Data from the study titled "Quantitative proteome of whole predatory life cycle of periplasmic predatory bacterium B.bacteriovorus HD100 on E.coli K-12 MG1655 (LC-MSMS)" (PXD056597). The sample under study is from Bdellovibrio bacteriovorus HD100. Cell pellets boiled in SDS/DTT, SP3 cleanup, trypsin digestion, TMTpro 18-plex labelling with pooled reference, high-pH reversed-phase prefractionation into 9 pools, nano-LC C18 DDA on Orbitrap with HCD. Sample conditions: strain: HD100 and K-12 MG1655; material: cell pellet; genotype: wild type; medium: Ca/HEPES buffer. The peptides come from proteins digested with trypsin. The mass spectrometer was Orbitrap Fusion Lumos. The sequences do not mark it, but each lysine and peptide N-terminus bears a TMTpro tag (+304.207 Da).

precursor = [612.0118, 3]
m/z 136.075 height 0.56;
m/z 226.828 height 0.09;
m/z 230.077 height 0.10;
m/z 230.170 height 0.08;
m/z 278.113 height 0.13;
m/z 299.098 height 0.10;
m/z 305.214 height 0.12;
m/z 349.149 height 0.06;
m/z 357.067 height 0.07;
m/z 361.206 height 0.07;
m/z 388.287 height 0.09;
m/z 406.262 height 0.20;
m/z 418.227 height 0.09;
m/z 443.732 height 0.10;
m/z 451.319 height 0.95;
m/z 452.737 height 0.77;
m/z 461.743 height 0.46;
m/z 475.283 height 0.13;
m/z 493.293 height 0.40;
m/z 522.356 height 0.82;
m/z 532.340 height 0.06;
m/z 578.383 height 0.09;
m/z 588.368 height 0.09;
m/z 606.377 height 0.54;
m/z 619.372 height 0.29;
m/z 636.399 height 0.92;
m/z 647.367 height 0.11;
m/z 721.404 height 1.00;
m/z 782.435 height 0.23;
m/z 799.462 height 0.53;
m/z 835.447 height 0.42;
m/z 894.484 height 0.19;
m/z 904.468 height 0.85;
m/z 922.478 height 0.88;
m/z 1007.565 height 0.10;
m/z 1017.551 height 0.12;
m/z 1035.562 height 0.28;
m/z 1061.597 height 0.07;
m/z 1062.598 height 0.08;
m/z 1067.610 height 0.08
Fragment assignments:
451.319 y1
522.356 y2
636.399 y3
799.462 y4
406.262 b1
493.293 b2
606.377 b3
721.404 b4
835.447 b5
922.478 b6
1035.562 b7
619.372 y3-NH3
782.435 y4-NH3
475.283 b2-H2O
588.368 b3-H2O
904.468 b6-H2O
1017.551 b7-H2O
578.383 a3
894.484 a6
1007.565 a7
230.077 internal-DN
278.113 internal-YN
349.149 internal-YNA
136.075 Imm-Y
305.214 tag ion
Best hit: TSLDNSLYNAK
Match confidence: 0.99
Calculated mass: 1833.0129 Da
Error: +0.4 ppm
Intensity explained: 81%
From protein: DNA topoisomerase (ATP-hydrolyzing) (top6A, Q6MJB7)
Protein's organism: Bdellovibrio bacteriovorus